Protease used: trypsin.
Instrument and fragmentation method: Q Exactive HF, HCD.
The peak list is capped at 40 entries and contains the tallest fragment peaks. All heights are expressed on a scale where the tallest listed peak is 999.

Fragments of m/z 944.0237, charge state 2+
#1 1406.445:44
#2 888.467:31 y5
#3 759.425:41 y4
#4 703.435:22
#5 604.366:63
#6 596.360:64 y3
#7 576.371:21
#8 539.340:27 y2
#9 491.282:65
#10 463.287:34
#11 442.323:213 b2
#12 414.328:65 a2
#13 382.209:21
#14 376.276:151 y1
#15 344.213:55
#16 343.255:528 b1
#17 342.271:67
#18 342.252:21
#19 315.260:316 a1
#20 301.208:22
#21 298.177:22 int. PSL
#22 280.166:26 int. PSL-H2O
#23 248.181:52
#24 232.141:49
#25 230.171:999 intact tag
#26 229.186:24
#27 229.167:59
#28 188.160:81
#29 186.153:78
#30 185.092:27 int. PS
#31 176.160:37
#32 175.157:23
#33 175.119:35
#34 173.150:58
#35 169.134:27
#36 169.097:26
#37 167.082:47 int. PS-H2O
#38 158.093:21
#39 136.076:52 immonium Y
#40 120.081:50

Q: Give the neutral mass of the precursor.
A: In daltons, 1886.033, from (m/z − 1.00728) × 2.

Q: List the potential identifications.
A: (tmt)-IVPSLMEEYGYK(tmt)
ID confidence: secure

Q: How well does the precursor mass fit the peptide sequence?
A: The theoretical m/z is 944.0205, which gives an error of +3.4 ppm.

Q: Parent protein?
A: Large ribosomal subunit protein uL5c (rpl5, Q4G355), residues 13 to 24.

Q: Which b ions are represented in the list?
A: b1 and b2.